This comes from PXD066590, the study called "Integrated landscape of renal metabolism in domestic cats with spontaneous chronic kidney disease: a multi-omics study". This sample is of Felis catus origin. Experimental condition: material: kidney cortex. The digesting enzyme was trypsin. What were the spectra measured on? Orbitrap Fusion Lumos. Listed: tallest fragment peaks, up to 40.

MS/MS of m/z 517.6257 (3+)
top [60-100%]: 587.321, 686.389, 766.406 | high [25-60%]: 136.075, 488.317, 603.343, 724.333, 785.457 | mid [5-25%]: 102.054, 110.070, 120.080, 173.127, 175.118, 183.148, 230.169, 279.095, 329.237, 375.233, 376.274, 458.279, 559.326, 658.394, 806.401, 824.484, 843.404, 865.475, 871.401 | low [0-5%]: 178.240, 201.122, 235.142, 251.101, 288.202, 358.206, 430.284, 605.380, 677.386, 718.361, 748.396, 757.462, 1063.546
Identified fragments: 175.12 is y1; 288.20 is y2; 375.23 is y3; 488.32 is y4; 603.34 is y5; 766.41 is y6; 865.48 is y7; 329.24 is b1; 458.28 is b2; 587.32 is b3; 686.39 is b4; 785.46 is b5; 1063.55 is b7; 358.21 is y3-NH3; 748.40 is y6-H2O; 430.28 is a2; 559.33 is a3; 658.39 is a4; 757.46 is a5; 173.13 is internal-LS-CO; 201.12 is internal-LS; 251.10 is internal-YD-CO; 279.10 is internal-YD; 102.05 is immonium E; 136.08 is immonium Y; 230.17 is tag ion
Putative IDs:
- [TMT6plex]-VEEVVYDLSIR | 99%
Mods: a TMT 6/10/11-plex tag on the N-terminus
Formula: C67[13C]4H116N15[15N]O22
Calculated mass: 1549.8555 Da
Error: -0.1 ppm
Cleavages seen: 10 of 10
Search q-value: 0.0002
Protein: Translin (TSN, A0ABI7WKY0)
Precursor neutral mass: 1549.855 Da
Residues the ladder does not order: none